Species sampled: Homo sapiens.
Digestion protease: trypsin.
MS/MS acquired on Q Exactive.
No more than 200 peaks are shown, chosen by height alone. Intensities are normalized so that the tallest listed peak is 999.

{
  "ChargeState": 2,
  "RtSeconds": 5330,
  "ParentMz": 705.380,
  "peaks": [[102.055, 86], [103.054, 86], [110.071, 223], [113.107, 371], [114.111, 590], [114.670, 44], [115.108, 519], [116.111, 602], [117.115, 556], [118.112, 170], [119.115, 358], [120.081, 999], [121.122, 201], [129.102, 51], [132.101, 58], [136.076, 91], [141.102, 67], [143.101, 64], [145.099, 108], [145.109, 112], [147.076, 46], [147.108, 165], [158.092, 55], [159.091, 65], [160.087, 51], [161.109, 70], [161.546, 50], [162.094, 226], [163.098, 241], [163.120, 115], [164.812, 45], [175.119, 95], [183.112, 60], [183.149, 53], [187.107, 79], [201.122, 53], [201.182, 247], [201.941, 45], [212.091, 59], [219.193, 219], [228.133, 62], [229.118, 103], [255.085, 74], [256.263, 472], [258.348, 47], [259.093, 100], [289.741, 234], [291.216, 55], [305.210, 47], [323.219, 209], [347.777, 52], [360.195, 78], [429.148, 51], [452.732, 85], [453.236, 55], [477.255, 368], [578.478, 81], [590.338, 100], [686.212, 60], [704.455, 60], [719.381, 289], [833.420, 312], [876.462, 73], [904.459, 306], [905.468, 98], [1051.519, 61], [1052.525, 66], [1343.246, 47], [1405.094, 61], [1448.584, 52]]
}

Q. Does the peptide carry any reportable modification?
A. Yes, the peptide carries an iTRAQ 8-plex tag on the N-terminus.

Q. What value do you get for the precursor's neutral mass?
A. The m/z less the proton mass (1.00728), all multiplied by 2, is 1408.745 Da.

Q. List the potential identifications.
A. [iTRAQ8plex]-GDLENAFLNL
Match confidence: firm, 99%

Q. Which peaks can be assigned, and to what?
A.
y1: 132.101
b2: 477.255
b3: 590.338
b4: 719.381
b5: 833.420
b6: 904.459
b7: 1051.519
y2-H2O: 228.133
y2-NH3: 229.118
a6: 876.462
Imm-E: 102.055
cleaved tag: 305.210
reporter ion: 113.107
reporter ion: 114.111
reporter ion: 115.108
reporter ion: 116.111
reporter ion: 117.115
reporter ion: 118.112
reporter ion: 119.115
reporter ion: 121.122
b6 M+1: 905.468
b7 M+1: 1052.525

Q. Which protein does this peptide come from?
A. Annexin A2 (ANXA2, P07355), residues 250 to 259; number of other genes with the same peptide: 1.

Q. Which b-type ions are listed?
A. b2, b3, b4, b5, b6 and b7.

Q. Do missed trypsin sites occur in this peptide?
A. There are none.

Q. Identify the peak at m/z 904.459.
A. mz=904.459; ion=b6; description=the first 6 residues (GDLENA), charge 1+